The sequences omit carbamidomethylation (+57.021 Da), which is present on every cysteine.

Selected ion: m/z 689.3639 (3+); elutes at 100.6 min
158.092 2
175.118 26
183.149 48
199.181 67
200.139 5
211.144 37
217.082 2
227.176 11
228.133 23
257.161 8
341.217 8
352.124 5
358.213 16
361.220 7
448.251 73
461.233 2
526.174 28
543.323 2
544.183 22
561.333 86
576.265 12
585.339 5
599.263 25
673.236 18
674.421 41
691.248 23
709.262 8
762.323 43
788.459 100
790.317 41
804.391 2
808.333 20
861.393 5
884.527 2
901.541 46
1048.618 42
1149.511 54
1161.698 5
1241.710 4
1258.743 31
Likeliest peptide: EGGCGTFVPLFLNLISSVR
ID confidence: 99%
Elemental formula: C93H148N24O27S; Theoretical neutral mass: 2065.0666 Da; Explained intensity: 80%; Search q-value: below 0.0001; Order not fixed by the main ion series: E1-F7, S17-V18
Identified fragments:
158.092 2 y(1)-NH3
175.118 26 y(1)
183.149 48 PL-CO internal
199.181 67 LI-CO internal
200.139 5 LN-CO internal
211.144 37 PL internal
217.082 2 ?
227.176 11 LI internal
228.133 23 LN internal
257.161 8 y(2)-NH3
341.217 8 LNL internal
352.124 5 ?
358.213 16 PLF internal
361.220 7 y(3)
448.251 73 y(4)
461.233 2 ?
526.174 28 ?
543.323 2 y(5)-H2O
544.183 22 b(6)-H2O
561.333 86 y(5)
576.265 12 ?
585.339 5 PLFLN internal
599.263 25 ?
673.236 18 ?
674.421 41 y(6)
691.248 23 b(7)-H2O
709.262 8 b(7)
762.323 43 ?
788.459 100 y(7)
790.317 41 b(8)-H2O
804.391 2 ?
808.333 20 b(8)
861.393 5 ?
884.527 2 y(8)-NH3
901.541 46 y(8)
1048.618 42 y(9)
1149.511 54 ?
1161.698 5 y(10)
1241.710 4 y(11)-NH3
1258.743 31 y(11)

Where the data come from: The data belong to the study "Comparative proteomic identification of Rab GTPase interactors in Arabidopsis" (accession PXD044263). The sample was obtained from Arabidopsis thaliana. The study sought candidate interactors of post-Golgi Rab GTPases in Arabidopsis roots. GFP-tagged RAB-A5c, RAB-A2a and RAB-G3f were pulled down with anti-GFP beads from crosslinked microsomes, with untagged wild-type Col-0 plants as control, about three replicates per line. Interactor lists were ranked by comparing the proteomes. The sample: strain: Col-0; material: roots; treatment: naphthyl acetic acid; dose: 5 µM; time: 3 days after treatment (17 days growth); medium: 0.3x Murashige and Skoog, 1% sucrose, liquid; extract: anti-GFP co-immunoprecipitation of crosslinked microsomes. The digest was prepared with trypsin. These spectra were measured on Q Exactive.